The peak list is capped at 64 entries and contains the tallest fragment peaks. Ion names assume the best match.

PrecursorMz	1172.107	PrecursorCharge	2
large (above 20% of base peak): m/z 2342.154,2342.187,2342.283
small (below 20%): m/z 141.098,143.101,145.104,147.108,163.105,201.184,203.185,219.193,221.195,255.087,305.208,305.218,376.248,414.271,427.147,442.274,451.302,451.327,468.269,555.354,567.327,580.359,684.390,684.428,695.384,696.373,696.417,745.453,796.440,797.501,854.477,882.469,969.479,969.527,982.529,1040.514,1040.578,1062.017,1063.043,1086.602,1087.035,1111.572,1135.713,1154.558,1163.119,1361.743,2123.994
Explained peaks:
414.271: a1
442.274: b1
451.327: y1
555.354: b2
580.359: y2
684.390: b3
796.440: y4
797.501: b4
982.529: y5
1086.602: b7-H2O
1111.572: y6
1163.119: precursor-H2O^2
Sequence: [iTRAQ8plex]-HLEIGSYQEWSEEK[iTRAQ8plex]
Certainty: good
Next best: none
Modified residues: an iTRAQ 8-plex tag on the N-terminus and an iTRAQ 8-plex tag on K14; Observed mass: 2342.199 Da; Order taken from the database: G5-Q8, S11-E12

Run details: The sample material stems from Arachis hypogaea. The sample: run type: fraction series; material: shell; extract: high-pH reversed-phase peptide fraction; itraq channels: mixed treatment conditions. Cleaved with trypsin. Acquisition instrument: TripleTOF 5600.